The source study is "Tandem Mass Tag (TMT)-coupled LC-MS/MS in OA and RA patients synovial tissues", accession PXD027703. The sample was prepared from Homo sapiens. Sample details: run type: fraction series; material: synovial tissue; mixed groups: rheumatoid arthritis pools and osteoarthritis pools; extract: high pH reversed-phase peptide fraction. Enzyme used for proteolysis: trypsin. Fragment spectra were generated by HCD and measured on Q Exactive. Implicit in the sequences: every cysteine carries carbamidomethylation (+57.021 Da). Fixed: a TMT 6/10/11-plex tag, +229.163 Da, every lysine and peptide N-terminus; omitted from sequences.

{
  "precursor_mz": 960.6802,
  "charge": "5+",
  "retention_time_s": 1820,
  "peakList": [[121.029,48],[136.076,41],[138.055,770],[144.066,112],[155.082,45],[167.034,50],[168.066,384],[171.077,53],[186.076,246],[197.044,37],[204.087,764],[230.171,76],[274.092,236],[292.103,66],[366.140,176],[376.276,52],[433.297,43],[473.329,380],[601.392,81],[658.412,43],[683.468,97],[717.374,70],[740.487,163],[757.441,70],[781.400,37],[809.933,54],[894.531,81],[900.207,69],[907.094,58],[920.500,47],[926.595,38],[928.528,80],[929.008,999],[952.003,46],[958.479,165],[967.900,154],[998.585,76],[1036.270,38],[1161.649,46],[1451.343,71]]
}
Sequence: KLHINHNNLTESVGPLPK, glycosylated (about 2101 Da of glycan, composition uncertain)
ID confidence: 90%
Ions assigned: y(1) (376.276), y(2) (473.329), y(4) (683.468), y(5) (740.487), y(7) (926.595), b(6) 2+ (601.392), b(7) 2+ (658.412), HexNAc fragment oxonium (138.055), HexNAc fragment oxonium (144.066), HexNAc-2H2O oxonium (168.066), HexNAc-H2O oxonium (186.076), HexNAc oxonium (204.087), NeuAc-H2O oxonium (274.092), NeuAc oxonium (292.103), HexHexNAc oxonium (366.140), Y0 3+ (900.207), Y1 3+ (967.900), Y1 2+ (1451.343), internal-GP (155.082), intact tag (230.171)